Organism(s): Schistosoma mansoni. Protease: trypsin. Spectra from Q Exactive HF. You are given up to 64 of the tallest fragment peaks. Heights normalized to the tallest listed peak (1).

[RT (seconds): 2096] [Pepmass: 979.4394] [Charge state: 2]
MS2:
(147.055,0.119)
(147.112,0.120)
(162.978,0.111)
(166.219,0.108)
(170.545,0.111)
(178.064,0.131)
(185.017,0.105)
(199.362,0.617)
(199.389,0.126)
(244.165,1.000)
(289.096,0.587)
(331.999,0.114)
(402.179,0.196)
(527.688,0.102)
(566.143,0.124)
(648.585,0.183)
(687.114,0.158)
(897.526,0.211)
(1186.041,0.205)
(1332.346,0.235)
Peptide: C[+57.0215]QLQNSEEHTC[+57.0215]LDVPK
How sure: high
Chemical formula: C79H128N24O30S2 | Calculated monoisotopic mass: 1956.8670 Da | Order taken from the database: C1-Q2, Q4-V14
Peak identities: 147.112 y1 +K, 244.165 y2 +P, 289.096 b2 +C[+57.0215]Q, 402.179 b3 +L